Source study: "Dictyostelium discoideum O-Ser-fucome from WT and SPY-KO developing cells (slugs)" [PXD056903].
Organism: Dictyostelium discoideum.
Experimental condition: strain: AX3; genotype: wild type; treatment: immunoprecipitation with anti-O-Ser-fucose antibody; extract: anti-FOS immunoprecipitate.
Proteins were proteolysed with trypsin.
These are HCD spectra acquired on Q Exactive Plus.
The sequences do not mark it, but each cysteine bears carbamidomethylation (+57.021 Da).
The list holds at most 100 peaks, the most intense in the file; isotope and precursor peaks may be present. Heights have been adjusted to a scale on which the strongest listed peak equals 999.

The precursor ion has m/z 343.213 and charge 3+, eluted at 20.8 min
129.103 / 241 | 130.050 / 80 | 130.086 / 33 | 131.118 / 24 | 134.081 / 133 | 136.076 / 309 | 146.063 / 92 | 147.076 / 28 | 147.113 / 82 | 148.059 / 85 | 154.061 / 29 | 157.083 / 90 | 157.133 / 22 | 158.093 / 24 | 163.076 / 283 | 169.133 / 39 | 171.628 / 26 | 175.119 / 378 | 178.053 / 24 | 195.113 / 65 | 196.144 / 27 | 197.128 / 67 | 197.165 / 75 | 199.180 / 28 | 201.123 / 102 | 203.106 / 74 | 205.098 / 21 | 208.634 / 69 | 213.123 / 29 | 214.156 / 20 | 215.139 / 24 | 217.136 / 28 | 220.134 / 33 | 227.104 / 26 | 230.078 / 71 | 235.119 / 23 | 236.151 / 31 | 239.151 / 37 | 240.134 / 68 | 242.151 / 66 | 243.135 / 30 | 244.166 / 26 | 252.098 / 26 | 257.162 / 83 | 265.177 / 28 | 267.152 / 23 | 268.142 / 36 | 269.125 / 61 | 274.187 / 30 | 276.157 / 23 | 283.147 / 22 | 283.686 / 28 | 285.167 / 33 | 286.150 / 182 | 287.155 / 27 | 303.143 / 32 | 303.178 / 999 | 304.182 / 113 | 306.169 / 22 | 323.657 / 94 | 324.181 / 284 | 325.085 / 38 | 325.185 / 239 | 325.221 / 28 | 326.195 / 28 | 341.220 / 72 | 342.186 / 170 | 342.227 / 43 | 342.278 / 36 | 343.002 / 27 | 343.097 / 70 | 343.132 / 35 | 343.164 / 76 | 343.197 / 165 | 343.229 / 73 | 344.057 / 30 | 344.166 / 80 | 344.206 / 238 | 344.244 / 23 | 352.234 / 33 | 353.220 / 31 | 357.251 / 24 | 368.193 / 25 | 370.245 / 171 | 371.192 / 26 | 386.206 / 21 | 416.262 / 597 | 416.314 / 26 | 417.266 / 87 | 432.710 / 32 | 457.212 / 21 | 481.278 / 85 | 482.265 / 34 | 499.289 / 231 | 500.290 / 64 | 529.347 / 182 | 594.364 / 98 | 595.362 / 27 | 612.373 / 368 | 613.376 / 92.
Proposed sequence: KQIELIQR (confidence 99%)
Modified residues: none
Formula: C45H82N14O13
Monoisotopic mass: 1026.6186 Da
Bonds covered: 6 of 7
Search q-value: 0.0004
Protein: Nuclear pore complex protein nup54 (nup54, Q55BX5)
Precursor neutral mass: 1026.617 Da
Order taken from the database: K1-Q2
Ion assignments: y2 = 303.18, y3 = 416.26, y1 = 175.12, b5 = 612.37, b4 = 499.29, y2-NH3 = 286.15, y4 = 529.35, b3 = 370.25, y2 iso1 = 304.18, b5-H2O = 594.36, b5 iso1 = 613.38, y3 iso1 = 417.27, b4-H2O = 481.28, b2 = 257.16, y3(2+) = 208.63, b2-NH3 = 240.13, internal QI = 242.15, b4 iso1 = 500.29, b2-H2O = 239.15, b4-NH3 = 482.27, y2-H2O = 285.17, b3-H2O = 352.23, y5(3+) = 220.13, b3-NH3 = 353.22, internal IE = 243.14, y4(2+) = 265.18, b5-H2O iso1 = 595.36, y2-NH3 iso1 = 287.16, internal QIE = 371.19, y1-NH3 = 158.09, internal IE-CO = 215.14, internal QI-CO = 214.16